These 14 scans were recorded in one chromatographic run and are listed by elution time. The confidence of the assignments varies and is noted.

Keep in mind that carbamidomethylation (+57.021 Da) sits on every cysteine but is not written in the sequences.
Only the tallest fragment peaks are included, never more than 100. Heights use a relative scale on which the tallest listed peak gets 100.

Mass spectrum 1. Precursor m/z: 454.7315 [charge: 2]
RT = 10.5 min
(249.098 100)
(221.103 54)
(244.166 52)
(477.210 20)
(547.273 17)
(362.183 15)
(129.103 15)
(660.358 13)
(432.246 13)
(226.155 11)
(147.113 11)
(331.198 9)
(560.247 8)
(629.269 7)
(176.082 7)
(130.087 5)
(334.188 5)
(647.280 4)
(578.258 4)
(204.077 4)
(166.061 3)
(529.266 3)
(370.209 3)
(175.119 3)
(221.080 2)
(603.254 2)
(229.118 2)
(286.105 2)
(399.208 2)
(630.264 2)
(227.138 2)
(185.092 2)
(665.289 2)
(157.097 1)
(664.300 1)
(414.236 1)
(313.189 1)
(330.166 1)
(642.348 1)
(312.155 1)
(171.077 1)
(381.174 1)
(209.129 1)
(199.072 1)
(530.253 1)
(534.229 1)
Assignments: 362.183 [b_3-18], 529.266 [y_4], 175.119 [y_1]
ID: EIHEQPR
Reliability: 0.80
Other candidates: EHIEQPR (0.05); something unlisted (0.15)
Precursor neutral mass: 907.448 Da

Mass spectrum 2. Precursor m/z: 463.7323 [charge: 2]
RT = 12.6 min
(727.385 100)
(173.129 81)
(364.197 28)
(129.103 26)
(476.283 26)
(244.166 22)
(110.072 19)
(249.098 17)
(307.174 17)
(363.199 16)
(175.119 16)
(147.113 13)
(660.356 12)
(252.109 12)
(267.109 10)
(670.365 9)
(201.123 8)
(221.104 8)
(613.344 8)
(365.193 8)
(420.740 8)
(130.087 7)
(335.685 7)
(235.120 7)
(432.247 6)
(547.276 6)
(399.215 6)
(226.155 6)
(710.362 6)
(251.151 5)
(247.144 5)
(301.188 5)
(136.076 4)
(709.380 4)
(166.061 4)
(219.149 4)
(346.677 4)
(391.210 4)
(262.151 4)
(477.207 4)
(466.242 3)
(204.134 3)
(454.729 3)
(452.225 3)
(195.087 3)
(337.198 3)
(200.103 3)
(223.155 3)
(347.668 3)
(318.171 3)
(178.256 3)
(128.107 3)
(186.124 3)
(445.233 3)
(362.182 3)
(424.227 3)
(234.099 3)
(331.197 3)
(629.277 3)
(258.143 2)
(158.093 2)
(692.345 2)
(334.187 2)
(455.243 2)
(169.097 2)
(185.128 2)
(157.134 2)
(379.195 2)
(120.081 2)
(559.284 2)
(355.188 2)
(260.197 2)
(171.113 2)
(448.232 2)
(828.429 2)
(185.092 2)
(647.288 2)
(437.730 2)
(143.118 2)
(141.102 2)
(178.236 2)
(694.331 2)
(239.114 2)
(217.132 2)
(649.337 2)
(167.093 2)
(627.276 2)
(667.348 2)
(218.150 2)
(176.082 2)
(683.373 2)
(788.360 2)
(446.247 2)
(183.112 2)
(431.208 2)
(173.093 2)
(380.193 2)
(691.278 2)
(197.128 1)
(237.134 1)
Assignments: 129.103 [y_1-18], 244.166 [y_2], 110.072 [imm. H], 249.098 [b_2-18], 147.113 [y_1], 660.356 [y_6], 267.109 [b_2], 130.087 [y_1-17], 432.247 [y_4], 547.276 [y_5], 399.215 [y_7^2], 226.155 [y_2-18], 477.207 [b_4-18], 454.729 [precursor-18^2], 362.182 [b_3-18], 331.197 [y_3], 239.114 [a_2], 380.193 [b_3]
ID: EHIDTSPK
Reliability: 0.99
Species: Moorella thermoacetica
Precursor neutral mass: 925.450 Da
Likely co-fragmented peptide: SIGGHLTSR (2+, m/z 464.25): 175.119 [y_1], 201.123 [b_2], 258.143 [b_3], 262.151 [y_2], 363.199 [y_3], 452.225 [b_5], 476.283 [y_4], 613.344 [y_5], 670.365 [y_6], 727.385 [y_7]

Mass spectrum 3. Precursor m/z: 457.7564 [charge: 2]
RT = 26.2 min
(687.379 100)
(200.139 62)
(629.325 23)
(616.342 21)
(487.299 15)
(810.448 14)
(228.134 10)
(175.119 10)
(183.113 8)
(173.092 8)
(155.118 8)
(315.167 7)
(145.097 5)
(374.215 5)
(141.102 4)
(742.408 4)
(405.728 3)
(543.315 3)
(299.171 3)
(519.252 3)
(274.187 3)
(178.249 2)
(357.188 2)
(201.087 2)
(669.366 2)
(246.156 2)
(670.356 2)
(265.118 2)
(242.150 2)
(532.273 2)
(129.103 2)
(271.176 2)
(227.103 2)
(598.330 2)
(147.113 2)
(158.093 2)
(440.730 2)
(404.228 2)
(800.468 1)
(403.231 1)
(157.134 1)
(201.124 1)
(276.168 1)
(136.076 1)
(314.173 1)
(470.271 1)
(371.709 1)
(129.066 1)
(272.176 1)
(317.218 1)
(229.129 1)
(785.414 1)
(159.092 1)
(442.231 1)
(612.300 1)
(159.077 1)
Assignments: 687.379 [y_6], 200.139 [a_2], 616.342 [y_5], 487.299 [y_4], 228.134 [b_2], 175.119 [y_1], 374.215 [y_3], 299.171 [b_3], 357.188 [y_3-17], 201.087 [internal-AE], 246.156 [y_2], 670.356 [y_6-17], 242.150 [internal-LQ], 271.176 [a_3], 598.330 [y_5-18], 158.093 [y_1-17], 800.468 [y_7], 314.173 [internal-IAE], 470.271 [y_4-17], 229.129 [y_2-17], 442.231 [internal-AELQ]
ID: NIAELQAR
Reliability: 0.99
Precursor neutral mass: 913.498 Da
Likely co-fragmented peptide: TALPEEVR (2+, m/z 457.75): 173.092 [b_2], 274.187 [y_2], 403.231 [y_3], 532.273 [y_4], 629.325 [y_5], 742.408 [y_6]

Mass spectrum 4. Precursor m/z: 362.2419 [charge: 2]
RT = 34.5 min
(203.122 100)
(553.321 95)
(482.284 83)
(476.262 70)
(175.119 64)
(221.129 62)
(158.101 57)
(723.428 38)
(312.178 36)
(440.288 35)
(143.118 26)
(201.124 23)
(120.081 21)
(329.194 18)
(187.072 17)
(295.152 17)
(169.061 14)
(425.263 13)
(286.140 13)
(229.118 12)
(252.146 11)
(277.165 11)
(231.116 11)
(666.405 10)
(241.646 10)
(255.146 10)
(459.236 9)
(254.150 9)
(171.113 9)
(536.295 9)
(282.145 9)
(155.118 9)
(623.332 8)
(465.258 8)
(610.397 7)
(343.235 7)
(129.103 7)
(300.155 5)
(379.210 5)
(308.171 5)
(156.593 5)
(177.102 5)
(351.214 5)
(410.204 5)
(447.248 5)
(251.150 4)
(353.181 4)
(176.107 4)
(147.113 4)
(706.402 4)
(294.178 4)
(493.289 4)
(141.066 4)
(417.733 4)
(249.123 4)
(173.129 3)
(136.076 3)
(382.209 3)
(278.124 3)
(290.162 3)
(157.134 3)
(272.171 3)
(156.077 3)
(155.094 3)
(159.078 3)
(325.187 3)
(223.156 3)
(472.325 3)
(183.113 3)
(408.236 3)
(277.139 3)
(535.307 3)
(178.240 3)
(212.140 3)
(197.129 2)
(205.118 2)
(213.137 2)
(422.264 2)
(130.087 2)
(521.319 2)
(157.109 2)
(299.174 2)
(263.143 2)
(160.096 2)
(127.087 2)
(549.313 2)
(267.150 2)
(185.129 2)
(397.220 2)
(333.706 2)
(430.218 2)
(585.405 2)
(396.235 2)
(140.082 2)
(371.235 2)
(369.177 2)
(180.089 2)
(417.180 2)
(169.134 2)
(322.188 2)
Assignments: 440.288 [y_4], 143.118 [a_2], 171.113 [b_2], 610.397 [y_6], 343.235 [y_3], 129.103 [y_1-18], 147.113 [y_1], 130.087 [y_1-17]
ID: LGLPPVK
Reliability: 0.90
Precursor neutral mass: 722.469 Da

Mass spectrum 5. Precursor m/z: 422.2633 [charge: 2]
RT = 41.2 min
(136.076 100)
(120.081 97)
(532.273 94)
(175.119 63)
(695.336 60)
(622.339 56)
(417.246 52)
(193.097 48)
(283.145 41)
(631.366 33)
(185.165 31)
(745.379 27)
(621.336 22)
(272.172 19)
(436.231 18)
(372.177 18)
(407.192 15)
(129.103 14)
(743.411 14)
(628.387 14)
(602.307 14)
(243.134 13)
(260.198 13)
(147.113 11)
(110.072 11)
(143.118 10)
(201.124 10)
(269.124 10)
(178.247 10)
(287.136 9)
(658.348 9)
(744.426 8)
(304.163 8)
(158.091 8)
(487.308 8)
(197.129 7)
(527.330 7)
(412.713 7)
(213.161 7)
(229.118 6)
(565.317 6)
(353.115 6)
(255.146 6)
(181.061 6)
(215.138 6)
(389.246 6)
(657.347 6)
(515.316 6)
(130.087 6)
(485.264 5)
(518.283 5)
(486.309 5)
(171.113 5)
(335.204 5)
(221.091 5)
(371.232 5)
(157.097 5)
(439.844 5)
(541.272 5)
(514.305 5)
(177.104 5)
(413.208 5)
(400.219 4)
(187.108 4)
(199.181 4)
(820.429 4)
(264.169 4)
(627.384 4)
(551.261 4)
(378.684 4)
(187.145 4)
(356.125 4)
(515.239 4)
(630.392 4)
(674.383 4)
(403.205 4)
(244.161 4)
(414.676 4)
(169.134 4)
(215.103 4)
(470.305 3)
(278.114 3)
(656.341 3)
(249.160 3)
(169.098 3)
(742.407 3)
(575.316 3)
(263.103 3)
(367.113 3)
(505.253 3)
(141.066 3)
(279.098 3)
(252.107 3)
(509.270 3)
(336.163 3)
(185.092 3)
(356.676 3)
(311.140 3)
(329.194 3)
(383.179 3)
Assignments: 631.366 [y_5], 185.165 [a_2], 129.103 [y_1-18], 260.198 [y_2], 147.113 [y_1], 213.161 [b_2], 130.087 [y_1-17], 518.283 [y_4], 371.232 [y_3-18]
ID: VILEEIK
Reliability: 0.90
Precursor neutral mass: 842.512 Da

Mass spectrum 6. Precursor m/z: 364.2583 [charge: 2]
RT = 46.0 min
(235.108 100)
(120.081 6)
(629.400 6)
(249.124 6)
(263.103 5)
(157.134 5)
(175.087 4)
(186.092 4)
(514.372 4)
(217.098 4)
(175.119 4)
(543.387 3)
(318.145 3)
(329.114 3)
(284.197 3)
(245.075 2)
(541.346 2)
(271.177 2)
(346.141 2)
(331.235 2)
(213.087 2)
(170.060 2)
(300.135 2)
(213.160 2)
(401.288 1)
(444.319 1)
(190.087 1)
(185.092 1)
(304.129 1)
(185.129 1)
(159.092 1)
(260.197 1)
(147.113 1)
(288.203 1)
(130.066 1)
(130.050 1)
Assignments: 157.134 [a_2], 543.387 [y_5], 284.197 [b_3], 331.235 [y_3], 444.319 [y_4], 185.129 [b_2], 260.197 [y_2], 147.113 [y_1]
ID: AIVLALK
Reliability: 0.90
Precursor neutral mass: 726.502 Da

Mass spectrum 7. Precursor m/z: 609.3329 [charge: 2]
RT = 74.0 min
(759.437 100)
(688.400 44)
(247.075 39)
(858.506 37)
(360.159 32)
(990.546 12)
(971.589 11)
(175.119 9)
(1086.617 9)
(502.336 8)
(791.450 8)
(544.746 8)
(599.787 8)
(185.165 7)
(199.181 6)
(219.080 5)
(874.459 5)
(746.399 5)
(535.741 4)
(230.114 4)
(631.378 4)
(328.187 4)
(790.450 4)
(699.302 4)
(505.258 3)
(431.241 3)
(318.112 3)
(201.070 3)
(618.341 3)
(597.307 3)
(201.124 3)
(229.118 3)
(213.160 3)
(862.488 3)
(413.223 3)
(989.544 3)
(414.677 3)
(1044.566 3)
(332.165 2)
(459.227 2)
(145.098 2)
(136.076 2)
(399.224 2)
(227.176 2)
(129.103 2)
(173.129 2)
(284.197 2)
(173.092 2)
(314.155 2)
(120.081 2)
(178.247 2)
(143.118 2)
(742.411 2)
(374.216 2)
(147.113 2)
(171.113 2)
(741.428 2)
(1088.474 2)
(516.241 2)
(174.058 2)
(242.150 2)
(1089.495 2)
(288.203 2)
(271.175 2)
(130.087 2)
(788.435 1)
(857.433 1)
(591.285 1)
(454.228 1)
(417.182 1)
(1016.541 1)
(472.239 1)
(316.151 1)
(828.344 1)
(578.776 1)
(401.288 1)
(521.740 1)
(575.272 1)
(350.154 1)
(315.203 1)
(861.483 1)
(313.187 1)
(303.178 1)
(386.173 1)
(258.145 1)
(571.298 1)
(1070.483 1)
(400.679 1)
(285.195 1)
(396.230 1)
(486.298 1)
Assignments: 759.437 [y_7], 688.400 [y_6], 247.075 [b_2], 858.506 [y_8], 360.159 [b_3], 971.589 [y_9], 175.119 [y_1], 1086.617 [y_10], 502.336 [y_4], 185.165 [internal-LV-28], 219.080 [a_2], 631.378 [y_5], 328.187 [internal-DLV], 201.124 [internal-DL-28], 229.118 [internal-DL], 213.160 [internal-LV], 332.165 [a_3], 459.227 [b_4], 399.224 [internal-DLVA], 143.118 [internal-VA-28], 742.411 [y_7-17], 171.113 [internal-VA], 741.428 [y_7-18], 288.203 [y_2], 271.175 [y_2-17], 401.288 [y_3], 486.298 [y_9^2]
ID: MDLVAGETLIR
Reliability: 0.99
Precursor neutral mass: 1216.651 Da
Likely co-fragmented peptide: LLGAAPELYIR (2+, m/z 608.36): 227.176 [b_2], 284.197 [b_3], 790.450 [y_6], 861.483 [y_7], 989.544 [y_9]

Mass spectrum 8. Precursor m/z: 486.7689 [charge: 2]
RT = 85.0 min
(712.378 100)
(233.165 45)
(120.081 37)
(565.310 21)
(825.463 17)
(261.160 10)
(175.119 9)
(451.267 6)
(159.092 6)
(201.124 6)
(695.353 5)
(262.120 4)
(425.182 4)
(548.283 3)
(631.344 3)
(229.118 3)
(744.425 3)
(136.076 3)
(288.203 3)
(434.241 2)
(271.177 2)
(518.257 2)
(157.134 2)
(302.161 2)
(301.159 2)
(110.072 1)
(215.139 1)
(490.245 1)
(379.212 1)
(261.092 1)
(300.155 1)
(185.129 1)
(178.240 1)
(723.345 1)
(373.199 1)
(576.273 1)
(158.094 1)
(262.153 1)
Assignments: 712.378 [y_5], 233.165 [a_2], 120.081 [imm. F], 565.310 [y_4], 825.463 [y_6], 261.160 [b_2], 175.119 [y_1], 451.267 [y_3], 695.353 [y_5-17], 262.120 [internal-FN], 425.182 [internal-FNY], 548.283 [y_4-17], 136.076 [imm. Y], 288.203 [y_2], 434.241 [y_3-17], 271.177 [y_2-17], 158.094 [y_1-17]
ID: FLFNYLR
Reliability: 0.99
Species: Moorella thermoacetica
Precursor neutral mass: 971.523 Da

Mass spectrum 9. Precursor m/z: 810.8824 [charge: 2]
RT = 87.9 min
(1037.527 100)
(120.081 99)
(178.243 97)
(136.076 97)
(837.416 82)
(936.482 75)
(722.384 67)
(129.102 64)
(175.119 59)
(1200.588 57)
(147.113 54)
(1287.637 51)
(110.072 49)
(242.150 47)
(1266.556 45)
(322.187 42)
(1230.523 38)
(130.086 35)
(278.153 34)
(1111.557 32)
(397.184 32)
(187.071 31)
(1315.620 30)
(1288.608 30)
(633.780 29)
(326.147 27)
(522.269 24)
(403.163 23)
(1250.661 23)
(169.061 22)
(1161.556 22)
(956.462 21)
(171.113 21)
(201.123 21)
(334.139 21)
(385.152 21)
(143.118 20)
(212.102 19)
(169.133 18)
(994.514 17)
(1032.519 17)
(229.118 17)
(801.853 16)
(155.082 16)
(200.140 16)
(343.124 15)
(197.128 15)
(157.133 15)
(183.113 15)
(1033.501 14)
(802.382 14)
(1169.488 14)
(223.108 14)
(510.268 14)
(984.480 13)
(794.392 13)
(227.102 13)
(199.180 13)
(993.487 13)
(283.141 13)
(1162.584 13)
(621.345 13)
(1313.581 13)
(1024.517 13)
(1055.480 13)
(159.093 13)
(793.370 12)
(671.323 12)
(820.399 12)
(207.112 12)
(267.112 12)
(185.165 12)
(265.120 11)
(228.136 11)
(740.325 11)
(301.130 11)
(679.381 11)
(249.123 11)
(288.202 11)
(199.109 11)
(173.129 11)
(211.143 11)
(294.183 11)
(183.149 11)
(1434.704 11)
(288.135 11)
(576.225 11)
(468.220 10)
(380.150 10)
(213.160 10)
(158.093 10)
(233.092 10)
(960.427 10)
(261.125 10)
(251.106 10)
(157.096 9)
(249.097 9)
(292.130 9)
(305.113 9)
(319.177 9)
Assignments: 1037.527 [y_9], 120.081 [imm. F], 136.076 [imm. Y], 837.416 [y_7], 936.482 [y_8], 722.384 [y_6], 175.119 [y_1], 1200.588 [y_10], 1287.637 [y_11], 322.187 [y_2], 187.071 [b_2], 522.269 [y_4], 403.163 [b_4-18], 169.061 [b_2-18], 334.139 [b_3], 802.382 [precursor-17^2], 510.268 [y_9-18^2], 621.345 [y_5], 820.399 [y_7-17], 1434.704 [y_12], 158.093 [y_1-17], 292.130 [internal-GFS]
ID: EGFSYTVDTVAEFR
Reliability: 0.99
Species: Moorella thermoacetica
Precursor neutral mass: 1619.750 Da

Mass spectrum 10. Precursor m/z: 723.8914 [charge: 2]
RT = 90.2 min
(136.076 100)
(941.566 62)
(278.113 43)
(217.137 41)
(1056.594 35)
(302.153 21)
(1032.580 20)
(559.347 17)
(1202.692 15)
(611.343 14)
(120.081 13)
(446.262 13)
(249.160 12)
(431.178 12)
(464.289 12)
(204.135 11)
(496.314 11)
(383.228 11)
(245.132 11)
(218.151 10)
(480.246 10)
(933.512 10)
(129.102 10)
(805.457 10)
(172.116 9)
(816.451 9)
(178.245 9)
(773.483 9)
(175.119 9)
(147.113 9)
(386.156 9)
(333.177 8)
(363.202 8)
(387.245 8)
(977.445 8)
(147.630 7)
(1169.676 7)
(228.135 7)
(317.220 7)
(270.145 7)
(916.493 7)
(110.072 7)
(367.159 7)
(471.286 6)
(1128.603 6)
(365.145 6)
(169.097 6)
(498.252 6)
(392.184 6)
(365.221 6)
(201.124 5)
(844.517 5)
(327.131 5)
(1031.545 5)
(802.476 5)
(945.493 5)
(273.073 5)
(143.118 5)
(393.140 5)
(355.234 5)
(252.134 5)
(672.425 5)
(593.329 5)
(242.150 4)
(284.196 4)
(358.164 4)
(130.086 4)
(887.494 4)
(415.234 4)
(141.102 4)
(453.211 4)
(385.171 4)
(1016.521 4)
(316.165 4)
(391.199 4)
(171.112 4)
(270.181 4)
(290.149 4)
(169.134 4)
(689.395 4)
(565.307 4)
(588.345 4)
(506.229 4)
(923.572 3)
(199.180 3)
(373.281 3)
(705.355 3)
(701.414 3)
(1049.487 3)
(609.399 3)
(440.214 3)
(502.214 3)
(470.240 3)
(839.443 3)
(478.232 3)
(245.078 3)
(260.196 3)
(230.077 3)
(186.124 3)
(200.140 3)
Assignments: 136.076 [imm. Y], 941.566 [y_9], 278.113 [b_3], 1056.594 [y_10], 559.347 [y_5], 446.262 [y_4], 496.314 [internal-PATII], 383.228 [internal-PATI], 218.151 [y_2], 129.102 [y_1-18], 773.483 [y_7], 147.113 [y_1], 333.177 [y_3], 363.202 [a_4], 387.245 [y_7^2], 1169.676 [y_11], 270.145 [internal-PAT], 471.286 [y_9^2], 392.184 [internal-YID], 201.124 [y_2-17], 844.517 [y_8], 252.134 [internal-PAT-18], 672.425 [y_6], 130.086 [y_1-17], 385.171 [internal-DPAT], 391.199 [b_4], 506.229 [b_5], 609.399 [internal-PATIII], 478.232 [a_5], 200.140 [y_2-18]
ID: GGYIDPATIIIDAK
Reliability: 0.90
Precursor neutral mass: 1445.768 Da

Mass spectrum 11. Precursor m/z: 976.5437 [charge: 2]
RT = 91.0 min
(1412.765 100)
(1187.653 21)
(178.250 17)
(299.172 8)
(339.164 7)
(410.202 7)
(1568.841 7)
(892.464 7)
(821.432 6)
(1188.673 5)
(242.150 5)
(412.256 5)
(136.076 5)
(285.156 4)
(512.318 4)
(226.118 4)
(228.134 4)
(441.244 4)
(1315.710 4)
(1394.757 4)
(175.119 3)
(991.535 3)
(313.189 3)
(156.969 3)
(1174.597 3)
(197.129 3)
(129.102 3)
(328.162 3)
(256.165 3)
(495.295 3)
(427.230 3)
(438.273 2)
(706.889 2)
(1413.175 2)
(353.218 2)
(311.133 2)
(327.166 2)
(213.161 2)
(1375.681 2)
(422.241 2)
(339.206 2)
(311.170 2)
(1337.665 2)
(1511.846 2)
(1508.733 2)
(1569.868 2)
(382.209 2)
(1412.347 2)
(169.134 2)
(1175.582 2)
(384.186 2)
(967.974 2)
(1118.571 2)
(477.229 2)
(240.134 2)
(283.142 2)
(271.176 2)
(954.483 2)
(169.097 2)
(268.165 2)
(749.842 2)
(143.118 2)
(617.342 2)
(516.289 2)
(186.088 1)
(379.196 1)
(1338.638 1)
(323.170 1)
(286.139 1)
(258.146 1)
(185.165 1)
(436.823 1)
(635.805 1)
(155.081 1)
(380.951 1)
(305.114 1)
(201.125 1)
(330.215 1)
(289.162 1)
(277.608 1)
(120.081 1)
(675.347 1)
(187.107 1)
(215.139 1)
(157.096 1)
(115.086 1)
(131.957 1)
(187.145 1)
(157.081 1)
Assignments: 1412.765 [y_16], 1187.653 [y_13], 299.172 [internal-LQG], 1568.841 [y_18], 892.464 [y_10], 821.432 [y_9], 1188.673 [b_14], 242.150 [internal-LQ], 285.156 [internal-QGV], 226.118 [internal-PGA], 228.134 [internal-VAG], 441.244 [b_5], 1315.710 [y_15], 1394.757 [y_16-18], 175.119 [y_1], 991.535 [y_11], 313.189 [internal-ALQ], 197.129 [internal-VP], 129.102 [internal-GV-28], 256.165 [b_3], 706.889 [y_16^2], 422.241 [internal-PGAPV], 311.170 [internal-GVPG], 1511.846 [y_17], 382.209 [internal-QGVP], 169.134 [internal-VP-28], 169.097 [internal-AP], 268.165 [internal-APV], 617.342 [y_7], 516.289 [y_6], 186.088 [internal-QG], 323.170 [internal-PGAP], 155.081 [internal-PG], 289.162 [y_3], 120.081 [imm. F], 157.096 [internal-GV], 115.086 [a_2]
ID: AALQGVPGAPVVAGFTGGLGGR
Reliability: 0.99
Precursor neutral mass: 1951.073 Da

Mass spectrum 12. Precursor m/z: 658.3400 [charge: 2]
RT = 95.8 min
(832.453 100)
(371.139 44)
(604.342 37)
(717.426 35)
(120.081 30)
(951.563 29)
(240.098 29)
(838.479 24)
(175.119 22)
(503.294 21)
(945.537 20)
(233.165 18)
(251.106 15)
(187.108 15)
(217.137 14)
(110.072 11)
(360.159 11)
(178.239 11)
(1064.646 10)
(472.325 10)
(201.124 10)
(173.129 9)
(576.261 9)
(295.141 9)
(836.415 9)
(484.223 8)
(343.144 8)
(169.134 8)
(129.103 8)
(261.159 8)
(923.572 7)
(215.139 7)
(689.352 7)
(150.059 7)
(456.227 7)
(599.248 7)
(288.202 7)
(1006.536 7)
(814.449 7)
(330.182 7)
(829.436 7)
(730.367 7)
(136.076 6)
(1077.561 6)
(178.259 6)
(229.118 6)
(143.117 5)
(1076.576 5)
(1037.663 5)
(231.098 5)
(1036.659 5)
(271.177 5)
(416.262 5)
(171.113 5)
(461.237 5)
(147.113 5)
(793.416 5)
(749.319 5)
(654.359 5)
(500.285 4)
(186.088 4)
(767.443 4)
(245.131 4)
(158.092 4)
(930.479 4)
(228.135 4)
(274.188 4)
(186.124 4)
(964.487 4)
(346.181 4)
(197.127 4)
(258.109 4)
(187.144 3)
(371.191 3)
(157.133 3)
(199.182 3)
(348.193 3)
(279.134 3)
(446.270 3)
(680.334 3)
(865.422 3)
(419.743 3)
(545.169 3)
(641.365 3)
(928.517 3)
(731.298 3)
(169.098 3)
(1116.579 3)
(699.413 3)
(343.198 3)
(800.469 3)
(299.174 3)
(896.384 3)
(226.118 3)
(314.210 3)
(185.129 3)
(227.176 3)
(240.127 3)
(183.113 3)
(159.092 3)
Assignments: 832.453 [y_7], 371.139 [b_3], 604.342 [y_5], 717.426 [y_6], 240.098 [b_2], 175.119 [y_1], 503.294 [y_4], 945.537 [y_8], 217.137 [internal-MI-28], 360.159 [internal-MID], 201.124 [internal-ID-28], 484.223 [b_4], 343.144 [a_3], 215.139 [internal-LT], 456.227 [a_4], 599.248 [b_5], 288.202 [y_2], 814.449 [y_7-18], 229.118 [internal-ID], 1076.576 [y_9], 271.177 [y_2-17], 416.262 [y_3], 245.131 [internal-MI], 158.092 [y_1-17], 197.127 [internal-LT-18], 187.144 [internal-LT-28], 928.517 [y_8-17], 699.413 [y_6-18]
ID: (pyro)-QQMIDLTSQLR
Reliability: 0.99
Precursor neutral mass: 1314.665 Da

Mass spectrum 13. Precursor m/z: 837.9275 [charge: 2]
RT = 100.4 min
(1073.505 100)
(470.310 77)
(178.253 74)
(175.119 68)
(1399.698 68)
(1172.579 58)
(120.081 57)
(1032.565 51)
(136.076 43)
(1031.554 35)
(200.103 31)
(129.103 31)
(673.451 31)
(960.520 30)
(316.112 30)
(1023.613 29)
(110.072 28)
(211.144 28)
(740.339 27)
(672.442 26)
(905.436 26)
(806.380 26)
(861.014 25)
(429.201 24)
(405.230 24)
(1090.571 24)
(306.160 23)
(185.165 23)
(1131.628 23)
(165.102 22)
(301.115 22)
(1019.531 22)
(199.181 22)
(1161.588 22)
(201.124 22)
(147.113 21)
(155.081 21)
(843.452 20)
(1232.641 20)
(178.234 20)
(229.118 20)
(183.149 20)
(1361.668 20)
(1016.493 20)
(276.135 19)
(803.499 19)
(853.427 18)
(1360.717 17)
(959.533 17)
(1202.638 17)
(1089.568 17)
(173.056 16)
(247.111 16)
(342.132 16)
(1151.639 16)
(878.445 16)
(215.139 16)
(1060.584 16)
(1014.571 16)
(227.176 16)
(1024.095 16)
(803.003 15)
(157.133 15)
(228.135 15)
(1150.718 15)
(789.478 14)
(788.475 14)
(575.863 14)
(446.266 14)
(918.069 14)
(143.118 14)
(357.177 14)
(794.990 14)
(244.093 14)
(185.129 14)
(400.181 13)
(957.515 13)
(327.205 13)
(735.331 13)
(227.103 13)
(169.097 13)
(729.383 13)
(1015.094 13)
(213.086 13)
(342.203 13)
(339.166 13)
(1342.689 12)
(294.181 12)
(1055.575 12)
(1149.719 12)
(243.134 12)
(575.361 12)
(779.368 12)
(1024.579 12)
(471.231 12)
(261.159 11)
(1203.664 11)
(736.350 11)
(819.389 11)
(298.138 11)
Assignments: 1073.505 [y_9], 175.119 [y_1], 1399.698 [y_13], 1172.579 [y_10], 120.081 [imm. F], 136.076 [imm. Y], 740.339 [y_6], 405.230 [y_3], 1016.493 [y_8], 276.135 [b_2], 853.427 [y_7], 228.135 [internal-GGL], 327.205 [internal-GGLV], 1342.689 [y_12]
ID: FQGGLVGYLGYDMVR
Reliability: 0.90
Precursor neutral mass: 1673.840 Da

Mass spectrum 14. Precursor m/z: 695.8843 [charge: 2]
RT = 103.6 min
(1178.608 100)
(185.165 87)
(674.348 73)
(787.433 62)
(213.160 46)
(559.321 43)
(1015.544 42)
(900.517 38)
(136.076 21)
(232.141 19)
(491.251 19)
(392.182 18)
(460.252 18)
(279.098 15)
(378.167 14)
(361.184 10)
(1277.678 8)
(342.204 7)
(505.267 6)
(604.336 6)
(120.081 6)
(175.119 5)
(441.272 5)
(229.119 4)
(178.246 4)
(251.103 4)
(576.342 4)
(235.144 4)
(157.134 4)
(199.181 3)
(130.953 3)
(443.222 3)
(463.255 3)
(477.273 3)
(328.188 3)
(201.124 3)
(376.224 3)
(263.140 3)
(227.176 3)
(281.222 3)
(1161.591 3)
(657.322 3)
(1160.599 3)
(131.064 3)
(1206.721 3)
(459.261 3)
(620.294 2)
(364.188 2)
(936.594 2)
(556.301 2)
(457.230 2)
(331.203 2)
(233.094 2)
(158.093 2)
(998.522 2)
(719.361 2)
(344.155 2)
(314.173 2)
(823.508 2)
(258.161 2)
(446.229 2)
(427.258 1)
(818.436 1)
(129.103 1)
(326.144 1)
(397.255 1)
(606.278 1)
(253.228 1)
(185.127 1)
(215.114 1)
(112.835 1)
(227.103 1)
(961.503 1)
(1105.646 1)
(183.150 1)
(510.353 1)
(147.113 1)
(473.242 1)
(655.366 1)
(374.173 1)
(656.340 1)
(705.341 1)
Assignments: 1178.608 [y_10], 185.165 [a_2], 674.348 [y_6], 787.433 [y_7], 213.160 [b_2], 559.321 [y_5], 1015.544 [y_9], 900.517 [y_8], 136.076 [imm. Y], 232.141 [y_2], 491.251 [b_4], 392.182 [internal-YDL], 460.252 [y_4], 279.098 [internal-YD], 378.167 [internal-VYD], 361.184 [y_3], 1277.678 [y_11], 342.204 [internal-DLI], 505.267 [internal-YDLI], 604.336 [b_5], 175.119 [y_1], 441.272 [internal-LIDV], 229.119 [internal-DL], 251.103 [internal-YD-28], 576.342 [a_5], 235.144 [internal-VY-28], 199.181 [internal-LI-28], 443.222 [y_4-17], 463.255 [a_4], 328.188 [internal-IDV], 201.124 [internal-DL-28], 376.224 [b_3], 263.140 [internal-VY], 227.176 [internal-LI], 1161.591 [y_10-17], 657.322 [y_6-17], 1160.599 [y_10-18], 457.230 [internal-DLID], 158.093 [y_1-17], 998.522 [y_9-17], 344.155 [y_3-17], 314.173 [internal-DVV], 427.258 [internal-IDVV], 215.114 [y_2-17], 473.242 [b_4-18], 656.340 [y_6-18]
ID: IVYDLIDVVEGR
Reliability: 0.99
Precursor neutral mass: 1389.754 Da

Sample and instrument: Sampled organism(s): Moorella thermoacetica ATCC 39073. Proteins extracted with 1% SDS and 8 M urea, sonicated, trypsin digested, C18 spin column cleanup; EASY-nano-LC 1200 coupled to Orbitrap Fusion Lumos, DDA, label-free. Recorded for this sample: strain: ATCC 39073. Digestion: trypsin. Recorded with HCD fragmentation (instrument: Orbitrap Fusion Lumos).